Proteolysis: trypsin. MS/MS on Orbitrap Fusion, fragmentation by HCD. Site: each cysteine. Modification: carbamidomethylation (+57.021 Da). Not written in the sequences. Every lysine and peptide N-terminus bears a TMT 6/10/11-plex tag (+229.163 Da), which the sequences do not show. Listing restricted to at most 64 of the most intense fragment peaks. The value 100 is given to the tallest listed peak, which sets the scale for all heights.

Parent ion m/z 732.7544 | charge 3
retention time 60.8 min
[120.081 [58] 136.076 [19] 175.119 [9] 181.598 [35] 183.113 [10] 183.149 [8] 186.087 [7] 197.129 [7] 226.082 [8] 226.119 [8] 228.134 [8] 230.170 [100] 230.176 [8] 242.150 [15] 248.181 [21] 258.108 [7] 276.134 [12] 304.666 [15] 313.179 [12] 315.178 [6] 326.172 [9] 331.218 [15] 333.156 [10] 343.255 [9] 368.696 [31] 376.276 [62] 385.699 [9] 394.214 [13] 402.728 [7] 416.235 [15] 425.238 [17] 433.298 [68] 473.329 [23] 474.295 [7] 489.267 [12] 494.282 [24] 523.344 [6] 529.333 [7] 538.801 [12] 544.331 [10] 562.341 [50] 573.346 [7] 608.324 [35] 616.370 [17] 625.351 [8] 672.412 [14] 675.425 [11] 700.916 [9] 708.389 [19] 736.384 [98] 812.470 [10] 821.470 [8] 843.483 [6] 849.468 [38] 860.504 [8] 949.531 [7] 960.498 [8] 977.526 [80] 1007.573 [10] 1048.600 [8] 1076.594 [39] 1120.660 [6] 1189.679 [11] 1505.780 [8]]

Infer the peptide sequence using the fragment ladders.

In neutral form, the 3+ precursor at m/z 732.7544 has a mass of 2195.241 Da.

y ions, from the C-terminus, starting at water plus a proton (19.018):
y1 376.276: +357.258 = K(+229.16)
y2 433.298: +57.022 = G
y3 562.341: +129.043 = E
y4 675.425: +113.084 = L/I
y6 860.504: +185.079 = possibly A + N, or G + Q
y7 1007.573: +147.069 = F
y8 1120.660: +113.087 = L/I
End of the y ladder to MH+: 1075.59 = a gap (residues unknown)

Reading from the N-terminal end, the b series starts at a proton (1.007):
b1 331.218: +330.211 = T with the terminal +229.16
b2 494.282: +163.064 = Y
b3 608.324: +114.042 = N
b4 736.384: +128.060 = Q
b5 849.468: +113.084 = L/I
b6 977.526: +128.058 = Q
b7 1076.594: +99.068 = V
b8 1189.679: +113.085 = L/I

The steps fix TYNQLQVLF[gap 185.079]LEGK, where a mass stands for residues that they leave open. I and L are not distinguished.

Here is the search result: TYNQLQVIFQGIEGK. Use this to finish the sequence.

QG weighs 185.080, for the gap of 185.079.
Its calculated mass is 2195.236 Da, and the precursor gives 2195.241.

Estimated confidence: almost certain
Peak labels: 376.276 -> y1 +K, 433.298 -> y2 +G, 562.341 -> y3 +E, 675.425 -> y4 +I, 860.504 -> y6 +QG, 1007.573 -> y7 +F, 1120.660 -> y8 +I, 331.218 -> b1 +T, 494.282 -> b2 +Y, 608.324 -> b3 +N, 736.384 -> b4 +Q, 849.468 -> b5 +L, 977.526 -> b6 +Q, 1076.594 -> b7 +V, 1189.679 -> b8 +I, 544.331 -> y3-H2O, 843.483 -> y6-NH3, 960.498 -> b6-NH3, 708.389 -> a4, 821.470 -> a5, 949.531 -> a6, 1048.600 -> a7, 186.087 -> internal-QG, 228.134 -> internal-QV, 242.150 -> internal-QL, 276.134 -> internal-FQ, 333.156 -> internal-FQG, 120.081 -> immonium F, 136.076 -> immonium Y, 230.170 -> cleaved tag